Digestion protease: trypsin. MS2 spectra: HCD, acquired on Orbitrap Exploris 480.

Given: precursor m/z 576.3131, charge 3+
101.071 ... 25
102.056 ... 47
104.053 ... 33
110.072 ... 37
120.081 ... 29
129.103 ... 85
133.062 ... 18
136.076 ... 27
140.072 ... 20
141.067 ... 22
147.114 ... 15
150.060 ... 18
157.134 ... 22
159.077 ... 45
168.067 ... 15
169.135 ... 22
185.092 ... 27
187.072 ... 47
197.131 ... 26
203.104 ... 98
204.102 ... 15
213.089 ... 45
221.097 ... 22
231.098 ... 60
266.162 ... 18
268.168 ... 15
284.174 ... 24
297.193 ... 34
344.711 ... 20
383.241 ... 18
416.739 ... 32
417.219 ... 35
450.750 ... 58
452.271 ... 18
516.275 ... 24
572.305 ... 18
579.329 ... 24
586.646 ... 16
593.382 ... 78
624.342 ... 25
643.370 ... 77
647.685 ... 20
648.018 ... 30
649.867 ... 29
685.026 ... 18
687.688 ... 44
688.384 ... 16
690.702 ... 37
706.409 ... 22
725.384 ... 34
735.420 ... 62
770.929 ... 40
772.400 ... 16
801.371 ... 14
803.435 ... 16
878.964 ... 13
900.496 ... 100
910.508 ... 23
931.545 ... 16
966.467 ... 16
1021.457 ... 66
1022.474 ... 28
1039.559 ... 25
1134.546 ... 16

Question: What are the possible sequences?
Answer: {"GEEISREYGIPIVHK": 0.99}

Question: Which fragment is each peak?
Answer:
129.10 y1-H2O
593.38 y5
1021.46 b9
187.07 b2
102.06 imm E
159.08 a2
770.93 y13++
110.07 imm H
297.19 y5++
649.87 y11++
136.08 imm Y
284.17 y2
706.41 y12++
383.24 y3
266.16 y2-H2O
1134.55 b10
147.11 y1
268.17 int. GIP
801.37 b7

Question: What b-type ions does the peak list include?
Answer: b2, b7, b9 and b10.

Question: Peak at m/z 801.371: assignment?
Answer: The peak at m/z 801.371 is assigned to b7, which represents the first 7 residues (GEEISRE), charge 1+.

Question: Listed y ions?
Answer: y1, y2, y3, y5, y11, y12 and y13.